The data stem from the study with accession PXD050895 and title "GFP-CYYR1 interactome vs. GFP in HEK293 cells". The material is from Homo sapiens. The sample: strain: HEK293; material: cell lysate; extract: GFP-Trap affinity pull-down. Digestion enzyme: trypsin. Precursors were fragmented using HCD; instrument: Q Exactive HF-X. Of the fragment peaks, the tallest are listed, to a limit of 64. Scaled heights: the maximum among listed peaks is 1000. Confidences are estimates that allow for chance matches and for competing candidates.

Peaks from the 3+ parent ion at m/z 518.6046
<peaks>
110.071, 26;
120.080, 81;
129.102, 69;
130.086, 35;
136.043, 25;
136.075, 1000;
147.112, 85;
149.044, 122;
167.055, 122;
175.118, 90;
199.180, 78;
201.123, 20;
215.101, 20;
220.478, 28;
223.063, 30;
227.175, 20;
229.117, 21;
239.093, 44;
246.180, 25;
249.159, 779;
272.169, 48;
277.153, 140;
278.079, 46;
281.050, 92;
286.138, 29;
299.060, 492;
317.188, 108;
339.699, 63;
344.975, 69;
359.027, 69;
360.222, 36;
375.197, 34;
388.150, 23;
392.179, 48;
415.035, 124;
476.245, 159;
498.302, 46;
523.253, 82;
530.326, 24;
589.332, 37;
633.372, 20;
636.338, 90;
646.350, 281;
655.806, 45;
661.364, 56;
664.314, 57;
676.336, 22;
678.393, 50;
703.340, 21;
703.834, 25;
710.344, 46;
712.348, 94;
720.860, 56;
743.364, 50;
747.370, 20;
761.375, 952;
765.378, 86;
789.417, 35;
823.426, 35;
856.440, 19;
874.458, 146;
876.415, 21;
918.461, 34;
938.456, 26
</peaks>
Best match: LLRDYQELM[Dioxidation]NVK (confidence 90%)
Molecular formula: C67H112N18O22S
Backbone bonds with an ion: 10 of 11
Fragment annotation: y1 147.112 | y2 246.180 | y3 360.222 | y4 523.253 | y5 636.338 | y6 765.378 | y10++ 664.314 | y11++ 720.860 | b2 227.175 | b4 498.302 | b5 661.364 | b6 789.417 | b7 918.461 | y1-H2O 129.102 | y1-NH3 130.086 | y6-H2O 747.370 | y7-NH3 876.415 | y10-NH3++ 655.806 | y11-NH3++ 712.348 | a2 199.180 | a5 633.372 | immonium Y 136.075